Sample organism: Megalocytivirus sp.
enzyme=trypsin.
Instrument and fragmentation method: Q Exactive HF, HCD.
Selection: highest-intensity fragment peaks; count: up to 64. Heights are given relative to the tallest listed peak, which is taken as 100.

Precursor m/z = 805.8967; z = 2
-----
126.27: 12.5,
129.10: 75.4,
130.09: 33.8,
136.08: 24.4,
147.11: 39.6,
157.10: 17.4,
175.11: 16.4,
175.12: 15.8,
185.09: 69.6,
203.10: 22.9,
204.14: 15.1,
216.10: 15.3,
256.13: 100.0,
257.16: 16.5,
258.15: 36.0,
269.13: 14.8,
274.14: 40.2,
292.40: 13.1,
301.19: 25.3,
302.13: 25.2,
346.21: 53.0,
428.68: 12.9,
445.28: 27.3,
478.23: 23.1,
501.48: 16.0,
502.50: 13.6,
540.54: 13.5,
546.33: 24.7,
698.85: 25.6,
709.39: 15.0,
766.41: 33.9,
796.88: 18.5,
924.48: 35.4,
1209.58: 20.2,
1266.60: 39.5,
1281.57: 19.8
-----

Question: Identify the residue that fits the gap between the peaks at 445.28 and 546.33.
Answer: The separation is 101.05, consistent with threonine (T) at residue mass 101.05.

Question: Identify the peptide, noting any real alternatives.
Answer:
1. TTAAGGGGNGTGYTVAQK (confidence 0.99)

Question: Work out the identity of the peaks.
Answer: y(1)-H2O (129.10); y(1)-NH3 (130.09); immonium Y (136.08); y(1) (147.11); a(2) (175.11); b(2)-H2O (185.09); b(2) (203.10); int(GTG) (216.10); b(3)-H2O (256.13); y(2)-H2O (257.16); y(2)-NH3 (258.15); b(3) (274.14); y(3) (346.21); y(4) (445.28); y(5) (546.33); y(6) (709.39); y(7) (766.41); y(9) (924.48); y(13) (1209.58); y(14) (1266.60)

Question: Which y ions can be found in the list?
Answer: y1, y3, y4, y5, y6, y7, y9, y13 and y14.

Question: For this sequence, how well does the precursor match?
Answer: Calculation gives m/z 805.8921, hence an error of +5.7 ppm.

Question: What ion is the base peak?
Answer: At m/z 256.13 the ion is b(3)-H2O, which denotes the first 3 residues (TTA), charge 1+ after loss of water.

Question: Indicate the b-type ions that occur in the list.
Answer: b2 and b3.